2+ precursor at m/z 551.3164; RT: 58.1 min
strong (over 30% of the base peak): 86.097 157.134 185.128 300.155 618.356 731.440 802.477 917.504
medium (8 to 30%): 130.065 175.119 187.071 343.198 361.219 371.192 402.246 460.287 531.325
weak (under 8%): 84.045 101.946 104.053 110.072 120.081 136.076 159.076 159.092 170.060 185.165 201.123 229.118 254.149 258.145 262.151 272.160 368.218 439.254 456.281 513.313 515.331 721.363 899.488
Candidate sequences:
#1 ALDALSAVVSR: confident, 99%
PTMs: none; Calculated mass: 1100.6190 Da; Intensity explained: 87%; Source protein: Histone family protein DNA-binding protein (Pden_0405, A1AZ25); Protein positions: 32-42
Fragment matches: y1 +R 175.12, y2 +S 262.15, y3 +V 361.22, y4 +V 460.29, y5 +A 531.33, y6 +S 618.36, y7 +L 731.44, y8 +A 802.48, y9 +D 917.50, b2 +AL 185.13, b3 +D 300.16, b4 +A 371.19, y5-H2O 513.31, y9-H2O 899.49, a2 157.13, a3 272.16, a4 343.20, int SA 159.08, int DA 187.07, int LS 201.12, int LD 229.12, int SAV 258.15, imm(L/I) 86.10

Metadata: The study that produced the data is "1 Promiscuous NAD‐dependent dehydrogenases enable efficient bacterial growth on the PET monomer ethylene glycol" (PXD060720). The sample was prepared from Paracoccus denitrificans SD1. Recorded for this sample: material: cells. Digest: trypsin. Precursors were fragmented using HCD; instrument: Orbitrap Exploris 480.